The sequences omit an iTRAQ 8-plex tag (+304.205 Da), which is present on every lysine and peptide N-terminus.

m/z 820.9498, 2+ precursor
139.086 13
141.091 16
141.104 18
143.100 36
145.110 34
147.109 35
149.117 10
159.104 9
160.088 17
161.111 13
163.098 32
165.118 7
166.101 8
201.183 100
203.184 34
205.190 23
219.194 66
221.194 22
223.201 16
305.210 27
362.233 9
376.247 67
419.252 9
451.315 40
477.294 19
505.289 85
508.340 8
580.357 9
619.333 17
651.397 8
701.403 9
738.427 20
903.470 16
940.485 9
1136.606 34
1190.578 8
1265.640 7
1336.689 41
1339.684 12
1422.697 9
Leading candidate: AEPVSDSAEK (high, 99%)
Mods: only the fixed ones
Chemical formula: C56[13C]14H117N17[15N]2O25
Share of listed intensity explained: 37%
Bond coverage: 7 of 9
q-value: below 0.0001
From protein: Microtubule-associated protein 1Ab (A0A3Q1EYE7)
Position in protein: 2394-2403
Residues whose order the peaks leave open: P3-V4, S5-D6
Fragment ions:
505.289 → b2
376.247 → b1
451.315 → y1
1136.606 → y8
305.210 → whole tag
738.427 → y4
477.294 → a2
903.470 → b6
701.403 → b4
940.485 → y6
580.357 → y2
1190.578 → b9
651.397 → y3
1265.640 → y9

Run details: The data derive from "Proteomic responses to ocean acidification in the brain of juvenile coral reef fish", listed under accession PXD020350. The sample was prepared from Acanthochromis polyacanthus. Conditions of this sample: material: whole brain; time: juvenile, 5 weeks old; extract: protein, tryptic peptides, SCX fractionated; mixed channels: control and elevated CO2 (short-term, long-term, inter-generational) for sensitive and tolerant parental phenotypes. Protein digestion was performed with trypsin. The instrument used was Q Exactive HF.